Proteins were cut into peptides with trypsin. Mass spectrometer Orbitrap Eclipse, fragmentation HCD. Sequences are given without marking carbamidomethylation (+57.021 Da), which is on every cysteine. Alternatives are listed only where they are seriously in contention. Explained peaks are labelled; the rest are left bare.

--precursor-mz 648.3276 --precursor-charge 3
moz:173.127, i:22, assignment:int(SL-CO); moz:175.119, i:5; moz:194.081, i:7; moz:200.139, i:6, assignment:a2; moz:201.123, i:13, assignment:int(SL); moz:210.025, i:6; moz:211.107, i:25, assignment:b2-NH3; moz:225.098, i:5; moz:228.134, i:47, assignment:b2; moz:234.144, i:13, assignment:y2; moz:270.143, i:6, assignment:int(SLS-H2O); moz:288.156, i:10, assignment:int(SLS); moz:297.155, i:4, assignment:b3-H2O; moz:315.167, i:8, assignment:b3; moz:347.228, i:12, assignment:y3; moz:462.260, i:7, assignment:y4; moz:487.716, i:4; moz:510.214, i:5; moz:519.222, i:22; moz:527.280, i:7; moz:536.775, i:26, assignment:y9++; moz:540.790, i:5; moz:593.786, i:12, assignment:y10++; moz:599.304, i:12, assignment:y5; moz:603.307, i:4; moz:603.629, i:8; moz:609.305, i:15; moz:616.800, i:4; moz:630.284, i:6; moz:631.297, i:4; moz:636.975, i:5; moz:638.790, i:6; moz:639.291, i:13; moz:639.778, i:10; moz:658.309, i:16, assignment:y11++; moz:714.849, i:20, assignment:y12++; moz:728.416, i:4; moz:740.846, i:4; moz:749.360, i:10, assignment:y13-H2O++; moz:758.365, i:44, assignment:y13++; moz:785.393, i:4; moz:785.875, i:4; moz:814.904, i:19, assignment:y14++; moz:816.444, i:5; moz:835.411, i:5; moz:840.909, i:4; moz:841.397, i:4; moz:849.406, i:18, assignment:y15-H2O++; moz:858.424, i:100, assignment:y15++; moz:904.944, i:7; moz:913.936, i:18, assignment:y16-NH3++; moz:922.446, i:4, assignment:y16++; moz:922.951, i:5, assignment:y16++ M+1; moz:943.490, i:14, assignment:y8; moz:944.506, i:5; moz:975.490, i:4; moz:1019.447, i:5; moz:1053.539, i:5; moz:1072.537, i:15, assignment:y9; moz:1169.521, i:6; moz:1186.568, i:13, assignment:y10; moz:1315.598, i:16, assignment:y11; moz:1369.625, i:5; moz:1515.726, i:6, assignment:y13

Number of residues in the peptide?
Its length is 17 residues.

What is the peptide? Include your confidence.
  VQSLSIENESEKHDLSK: 99%

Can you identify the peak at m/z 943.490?
m/z 943.490: y8, the last 8 residues (SEKHDLSK), charge 1+.

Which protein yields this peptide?
Thyroid hormone receptor interactor 11 (Trip11, A0A8C2LRS5), residues 997 to 1013 (not unique: other genes encoding it, 1).